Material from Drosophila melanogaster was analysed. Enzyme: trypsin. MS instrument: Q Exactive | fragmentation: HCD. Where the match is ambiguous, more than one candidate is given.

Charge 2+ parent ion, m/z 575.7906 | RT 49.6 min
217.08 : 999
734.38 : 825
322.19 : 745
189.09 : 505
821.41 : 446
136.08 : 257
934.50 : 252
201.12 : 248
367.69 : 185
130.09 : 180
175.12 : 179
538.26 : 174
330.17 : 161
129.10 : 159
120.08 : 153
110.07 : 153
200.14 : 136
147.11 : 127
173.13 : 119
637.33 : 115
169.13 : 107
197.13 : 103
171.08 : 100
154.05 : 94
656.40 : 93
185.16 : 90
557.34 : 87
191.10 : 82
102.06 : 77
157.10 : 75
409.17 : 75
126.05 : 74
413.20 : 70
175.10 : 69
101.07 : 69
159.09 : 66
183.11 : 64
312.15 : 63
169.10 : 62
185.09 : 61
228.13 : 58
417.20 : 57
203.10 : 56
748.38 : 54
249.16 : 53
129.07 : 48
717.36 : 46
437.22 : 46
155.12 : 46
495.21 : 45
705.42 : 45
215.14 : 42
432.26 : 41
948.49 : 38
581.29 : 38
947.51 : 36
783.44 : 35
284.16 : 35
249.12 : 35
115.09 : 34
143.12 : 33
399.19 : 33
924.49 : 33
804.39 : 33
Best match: SELSPVTDFR (99%)
Modifications: none; Chemical formula: C50H79N13O18; Calculated monoisotopic mass: 1149.5666 Da; Precursor error: +0.0 ppm; Bond coverage: 8 of 9; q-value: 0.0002; Source protein: Splicing factor U2af 38 kDa subunit (U2af38, Q94535); Residues: 144-153; Organism: Drosophila melanogaster; Precursor neutral mass: 1149.567 Da; Specificity: one end was not made by the enzyme; Residues the ladder does not order: S1-E2
Labelled peaks: immonium E = 102.06, immonium F = 120.08, int(SP-28) = 157.10, int(PV-28) = 169.13, int(LS-28) = 173.13, y1 = 175.12, int(LS-18) = 183.11, int(SP) = 185.09, a2 = 189.09, int(PV) = 197.13, int(LS) = 201.12, b2 = 217.08, int(SPV) = 284.16, b3-18 = 312.15, y2 = 322.19, b3 = 330.17, y6^2+ = 367.69, b4-18 = 399.19, int(PVTD) = 413.20, b4 = 417.20, y3 = 437.22, y4 = 538.26, y5 = 637.33, y6-17 = 717.36, y6 = 734.38, y7-17 = 804.39, y7 = 821.41, y8 = 934.50